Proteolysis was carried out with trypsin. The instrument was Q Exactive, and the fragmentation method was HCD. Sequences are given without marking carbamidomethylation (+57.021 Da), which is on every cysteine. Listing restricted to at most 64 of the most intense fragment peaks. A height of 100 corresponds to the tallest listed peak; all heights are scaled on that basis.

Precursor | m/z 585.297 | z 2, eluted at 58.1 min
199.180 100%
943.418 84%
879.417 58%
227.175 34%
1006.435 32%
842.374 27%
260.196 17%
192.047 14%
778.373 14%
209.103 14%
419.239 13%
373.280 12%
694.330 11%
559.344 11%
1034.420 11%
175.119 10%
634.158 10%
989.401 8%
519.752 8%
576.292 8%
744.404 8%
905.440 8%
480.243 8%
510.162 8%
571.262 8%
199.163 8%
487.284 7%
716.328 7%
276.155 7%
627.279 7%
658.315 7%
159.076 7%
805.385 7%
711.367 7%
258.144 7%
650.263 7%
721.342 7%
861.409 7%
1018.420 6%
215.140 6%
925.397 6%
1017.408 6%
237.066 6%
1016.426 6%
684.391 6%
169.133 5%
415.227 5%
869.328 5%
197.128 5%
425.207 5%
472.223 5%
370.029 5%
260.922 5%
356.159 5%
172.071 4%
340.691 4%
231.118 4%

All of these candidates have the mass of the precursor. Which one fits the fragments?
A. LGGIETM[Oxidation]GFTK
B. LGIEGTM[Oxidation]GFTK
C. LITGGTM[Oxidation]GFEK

Answer: C (LITGGTM[Oxidation]GFEK).

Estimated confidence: 99%
Explained peaks: 159.076 TG internal; 197.128 IT-H2O internal; 199.180 a2; 215.140 IT internal; 227.175 b2; 258.144 y2-H2O; 276.155 y2; 480.243 y4; 519.752 y10-H2O^2; 576.292 parent-H2O^2; 627.279 y5; 778.373 y8-CH4SO; 842.374 y8; 879.417 y9-CH4SO; 943.418 y9